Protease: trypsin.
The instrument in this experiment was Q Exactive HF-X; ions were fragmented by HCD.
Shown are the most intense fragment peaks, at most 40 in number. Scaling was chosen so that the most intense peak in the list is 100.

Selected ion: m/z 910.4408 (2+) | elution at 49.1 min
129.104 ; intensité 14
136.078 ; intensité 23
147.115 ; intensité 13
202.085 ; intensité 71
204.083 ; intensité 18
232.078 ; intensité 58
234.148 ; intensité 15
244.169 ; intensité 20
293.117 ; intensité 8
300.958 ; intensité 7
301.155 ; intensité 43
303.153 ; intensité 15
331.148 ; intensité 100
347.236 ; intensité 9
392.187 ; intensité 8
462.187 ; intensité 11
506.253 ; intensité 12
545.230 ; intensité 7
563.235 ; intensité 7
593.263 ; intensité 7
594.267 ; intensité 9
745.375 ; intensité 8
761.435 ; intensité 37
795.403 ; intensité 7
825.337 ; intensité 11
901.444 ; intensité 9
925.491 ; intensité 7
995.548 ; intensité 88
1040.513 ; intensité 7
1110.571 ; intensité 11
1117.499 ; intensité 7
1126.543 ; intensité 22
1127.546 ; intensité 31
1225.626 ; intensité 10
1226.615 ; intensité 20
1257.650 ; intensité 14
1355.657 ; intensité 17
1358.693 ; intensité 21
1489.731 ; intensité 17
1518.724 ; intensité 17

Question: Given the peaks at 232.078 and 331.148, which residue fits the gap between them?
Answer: The peaks are 99.070 apart, matching valine (V) with residue mass 99.068.

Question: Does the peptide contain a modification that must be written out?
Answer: The answer is yes: carbamidomethylation on C1.

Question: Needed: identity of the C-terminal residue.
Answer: That is lysine (K).

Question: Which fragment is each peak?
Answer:
y1 147.115
y2 234.148
y3 347.236
y7 761.435
y9 995.548
y10 1110.571
y11 1257.650
y12 1358.693
y13 1489.731
y13++ 745.375
b2 232.078
b3 331.148
b4 462.187
b5 563.235
b7 825.337
y1-H2O 129.104
b5-H2O 545.230
a2 204.083
a3 303.153
p-H2O++ 901.444

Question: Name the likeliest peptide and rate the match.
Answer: C(+57.02)AVMTFDPHPSMVLSK
Probability correct: 99%
Competing matches: none close

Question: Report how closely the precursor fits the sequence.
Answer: Expected m/z 910.4306; deviation +11.2 ppm.

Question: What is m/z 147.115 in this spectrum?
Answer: The signal at m/z 147.115 is annotated y1: the last residue (K), charge 1+.